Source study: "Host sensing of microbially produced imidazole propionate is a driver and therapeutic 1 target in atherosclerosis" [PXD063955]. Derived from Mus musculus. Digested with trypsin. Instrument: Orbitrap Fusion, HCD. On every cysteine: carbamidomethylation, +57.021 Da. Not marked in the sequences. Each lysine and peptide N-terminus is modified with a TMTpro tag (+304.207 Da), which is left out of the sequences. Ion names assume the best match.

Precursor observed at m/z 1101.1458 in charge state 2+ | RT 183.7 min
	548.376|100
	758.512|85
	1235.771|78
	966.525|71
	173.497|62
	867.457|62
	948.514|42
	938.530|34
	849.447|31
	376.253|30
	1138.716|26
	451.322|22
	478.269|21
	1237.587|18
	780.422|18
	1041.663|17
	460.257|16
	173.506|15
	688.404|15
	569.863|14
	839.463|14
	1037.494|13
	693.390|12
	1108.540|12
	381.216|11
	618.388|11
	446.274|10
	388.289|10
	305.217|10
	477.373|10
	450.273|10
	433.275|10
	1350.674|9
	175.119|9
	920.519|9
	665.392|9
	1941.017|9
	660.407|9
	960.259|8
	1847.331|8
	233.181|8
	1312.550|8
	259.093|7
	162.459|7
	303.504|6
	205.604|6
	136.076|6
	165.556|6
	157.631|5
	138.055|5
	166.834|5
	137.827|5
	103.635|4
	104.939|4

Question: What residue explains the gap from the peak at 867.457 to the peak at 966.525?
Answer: The observed gap, 99.068, agrees with the residue mass of valine (V), 99.068.

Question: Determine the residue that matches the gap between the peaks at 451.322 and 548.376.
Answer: Observed difference: 97.054. Matching residue: proline (P). Residue mass: 97.053.

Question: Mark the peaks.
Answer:
  451.322 y1
  548.376 y2
  758.512 y4
  1041.663 y7
  1138.716 y8
  569.863 y8(2+)
  1235.771 y9
  618.388 y9(2+)
  376.253 b1
  433.275 b2
  693.390 b4
  780.422 b5
  867.457 b6
  966.525 b7
  849.447 b6-H2O
  948.514 b7-H2O
  665.392 a4
  839.463 a6
  938.530 a7
  381.216 internal-SVPP
  478.269 internal-PPPSV
  136.076 imm Y
  305.217 whole tag

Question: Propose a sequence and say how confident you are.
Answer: AGPYSSVPPPSVPLPK (prob. 99%)